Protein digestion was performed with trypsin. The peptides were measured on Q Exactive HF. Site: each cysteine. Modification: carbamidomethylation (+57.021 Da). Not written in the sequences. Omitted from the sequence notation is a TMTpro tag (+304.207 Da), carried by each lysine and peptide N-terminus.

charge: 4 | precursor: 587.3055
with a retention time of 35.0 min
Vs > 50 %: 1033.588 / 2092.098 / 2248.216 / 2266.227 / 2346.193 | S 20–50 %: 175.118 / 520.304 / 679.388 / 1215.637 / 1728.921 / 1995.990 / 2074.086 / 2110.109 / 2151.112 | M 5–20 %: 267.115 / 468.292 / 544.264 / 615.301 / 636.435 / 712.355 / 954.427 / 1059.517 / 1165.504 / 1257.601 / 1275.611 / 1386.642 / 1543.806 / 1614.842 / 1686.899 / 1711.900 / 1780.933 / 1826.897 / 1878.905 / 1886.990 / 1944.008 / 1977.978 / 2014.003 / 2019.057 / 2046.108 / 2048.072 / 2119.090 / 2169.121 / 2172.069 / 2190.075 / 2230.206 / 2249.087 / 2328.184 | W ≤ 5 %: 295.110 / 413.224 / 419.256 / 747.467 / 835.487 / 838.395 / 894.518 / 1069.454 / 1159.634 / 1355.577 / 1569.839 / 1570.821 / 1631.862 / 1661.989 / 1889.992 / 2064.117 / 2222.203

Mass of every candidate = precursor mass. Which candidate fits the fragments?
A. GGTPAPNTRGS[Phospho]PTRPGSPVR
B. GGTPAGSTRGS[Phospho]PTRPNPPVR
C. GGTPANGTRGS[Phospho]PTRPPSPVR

B: GGTPAGSTRGS[Phospho]PTRPNPPVR. Ion types: b and y; matched: 5 for A, 11 for B and 5 for C.

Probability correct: 0.95
What each peak is: 175.118 (y1) | 419.256 (b2) | 468.292 (y4) | 520.304 (b3) | 679.388 (y6) | 835.487 (y7) | 1033.588 (y9) | 1159.634 (y11-H3PO4) | 1215.637 (b11-H3PO4) | 1257.601 (y11) | 1569.839 (b14-H3PO4) | 1631.862 (y16-H3PO4) | 1728.921 (y17-H3PO4) | 1780.933 (b16-H3PO4) | 1826.897 (y17) | 1878.905 (b16) | 1886.990 (y19-H3PO4) | 2172.069 (b19) | 2346.193 (parent)